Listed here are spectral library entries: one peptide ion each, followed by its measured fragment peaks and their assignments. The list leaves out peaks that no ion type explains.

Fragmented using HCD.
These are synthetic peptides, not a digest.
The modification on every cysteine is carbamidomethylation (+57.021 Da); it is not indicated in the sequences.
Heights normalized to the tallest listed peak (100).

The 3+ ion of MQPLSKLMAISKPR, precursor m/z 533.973
	185.128 | 2 <internal-AI>
	201.123 | 2 <internal-LS>
	243.080 | 5 <b(2)-NH3>
	260.106 | 22 <b(2)>
	447.607 | 17 <y(12)(3+)>
	487.298 | 2 <y(4)>
	548.297 | 4 <b(10)-H2O(2+)>
	565.841 | 3 <y(10)(2+)>
	600.378 | 2 <y(5)>
	622.382 | 2 <y(11)(2+)>
	670.907 | 100 <y(12)(2+)>
	685.360 | 2 <b(6)>
	726.424 | 1 <y(13)-NH3(2+)>
	802.464 | 2 <y(7)>
Confidence: almost certain, 99%

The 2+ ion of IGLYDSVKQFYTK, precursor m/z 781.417
	129.102 | 14 <y(1)-H2O>
	130.086 | 5 <y(1)-NH3>
	136.076 | 11 <immonium Y>
	147.113 | 23 <y(1)>
	171.112 | 9 <b(2)>
	230.150 | 7 <y(2)-H2O>
	248.161 | 53 <y(2)>
	284.197 | 33 <b(3)>
	411.223 | 25 <y(3)>
	419.268 | 18 <a(4)>
	447.259 | 10 <b(4)>
	449.203 | 8 <internal-GLYD>
	534.293 | 4 <a(5)>
	558.293 | 29 <y(4)>
	562.288 | 31 <b(5)>
	631.306 | 6 <b(6)-H2O>
	639.822 | 77 <y(10)(2+)>
	649.313 | 5 <b(6)>
	668.338 | 9 <y(5)-H2O>
	686.353 | 31 <y(5)>
	696.363 | 50 <y(11)(2+)>
	708.364 | 8 <b(12)(2+)>
	724.875 | 75 <y(12)(2+)>
	730.382 | 12 <b(7)-H2O>
	748.387 | 20 <b(7)>
	772.413 | 90 <parent-H2O(2+)>
	772.911 | 100 <parent-NH3(2+)>
	814.445 | 52 <y(6)>
	876.486 | 12 <b(8)>
	913.516 | 15 <y(7)>
	1000.547 | 42 <y(8)>
	1004.538 | 12 <b(9)>
	1115.575 | 53 <y(9)>
	1151.608 | 18 <b(10)>
	1278.645 | 22 <y(10)>
	1314.662 | 22 <b(11)>
	1398.707 | 4 <b(12)-NH3>
	1415.716 | 12 <b(12)>
Confidence: almost certain, 99%